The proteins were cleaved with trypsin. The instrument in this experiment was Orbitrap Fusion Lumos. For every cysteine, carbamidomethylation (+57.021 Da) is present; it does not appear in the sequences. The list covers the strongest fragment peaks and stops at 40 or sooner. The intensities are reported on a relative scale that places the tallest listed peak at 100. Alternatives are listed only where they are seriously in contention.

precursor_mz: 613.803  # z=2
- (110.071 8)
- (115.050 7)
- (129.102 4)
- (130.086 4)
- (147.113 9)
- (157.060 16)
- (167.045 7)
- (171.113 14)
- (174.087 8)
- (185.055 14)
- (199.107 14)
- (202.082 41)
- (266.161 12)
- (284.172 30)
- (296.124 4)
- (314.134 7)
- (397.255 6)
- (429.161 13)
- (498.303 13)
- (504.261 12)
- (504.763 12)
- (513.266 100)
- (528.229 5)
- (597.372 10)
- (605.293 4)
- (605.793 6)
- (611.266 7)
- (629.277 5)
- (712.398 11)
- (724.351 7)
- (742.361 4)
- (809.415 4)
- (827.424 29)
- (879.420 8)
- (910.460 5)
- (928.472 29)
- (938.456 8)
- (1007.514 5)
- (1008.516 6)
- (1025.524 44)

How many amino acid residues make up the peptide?
The peptide has 11 residues.

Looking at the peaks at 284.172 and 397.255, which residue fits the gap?
It works out to 113.083, which fits leucine or isoleucine (L/I) (residue mass 113.084).

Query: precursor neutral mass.
The neutral mass is 1225.591 Da, from (m/z − 1.00728) × 2.

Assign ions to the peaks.
147.113: y1 | 284.172: y2 | 397.255: y3 | 498.303: y4 | 597.372: y5 | 712.398: y6 | 827.424: y7 | 928.472: y8 | 1025.524: y9 | 513.266: y9++ | 202.082: b2 | 129.102: y1-H2O | 130.086: y1-NH3 | 266.161: y2-H2O | 809.415: y7-H2O | 910.460: y8-H2O | 1007.514: y9-H2O | 504.261: y9-H2O++ | 185.055: b2-NH3 | 174.087: a2 | 605.293: p-NH3++ | 171.113: internal-PT-CO | 199.107: internal-PT | 296.124: internal-PTD-H2O | 314.134: internal-PTD | 429.161: internal-PTDD | 528.229: internal-PTDDV | 629.277: internal-PTDDVT | 110.071: immonium H | 504.763: y9-H2O++ isotope | 1008.516: y9-H2O isotope

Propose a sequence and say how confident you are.
* SNPTDDVTIHK, 0.99

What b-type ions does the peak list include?
b2.

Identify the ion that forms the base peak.
You are looking at y9++ at m/z 513.266, which corresponds to the last 9 residues (PTDDVTIHK), charge 2+.

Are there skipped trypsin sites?
Missed sites: 0.